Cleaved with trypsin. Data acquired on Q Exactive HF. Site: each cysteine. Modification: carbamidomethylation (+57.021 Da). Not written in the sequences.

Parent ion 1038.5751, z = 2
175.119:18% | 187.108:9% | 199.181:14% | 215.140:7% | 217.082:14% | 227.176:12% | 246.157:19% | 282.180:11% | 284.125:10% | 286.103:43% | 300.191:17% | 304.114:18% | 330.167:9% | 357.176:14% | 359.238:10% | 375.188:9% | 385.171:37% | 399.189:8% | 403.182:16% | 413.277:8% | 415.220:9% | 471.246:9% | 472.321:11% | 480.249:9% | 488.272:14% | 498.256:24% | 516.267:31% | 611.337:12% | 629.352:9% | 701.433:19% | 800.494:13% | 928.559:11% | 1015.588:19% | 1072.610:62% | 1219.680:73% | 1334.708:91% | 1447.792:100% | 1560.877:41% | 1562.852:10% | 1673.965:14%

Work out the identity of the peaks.
175.119 y1+
246.157 y2+
359.238 y3+
472.321 y4+
701.433 y6+
800.494 y7+
928.559 y8+
1015.588 y9+
1072.610 y10+
1219.680 y11+
1334.708 y12+
1447.792 y13+
1560.877 y14+
1673.965 y15+
217.082 b2+
304.114 b3+
403.182 b4+
516.267 b5+
629.352 b6+
286.103 b3-H2O+
385.171 b4-H2O+
498.256 b5-H2O+
611.337 b6-H2O+
375.188 a4+
488.272 a5+
187.108 int(SV)
199.181 int(LI-CO)
227.176 int(LI)
282.180 int(SVL-H2O)
300.191 int(SVL)
413.277 int(SVLI)
415.220 int(DSVL)

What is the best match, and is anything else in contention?
TDSVLIIDFGSQVTQLIAR
Assignment confidence: 99%

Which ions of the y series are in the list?
y1, y2, y3, y4, y6, y7, y8, y9, y10, y11, y12, y13, y14 and y15.

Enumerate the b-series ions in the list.
b2, b3, b4, b5 and b6.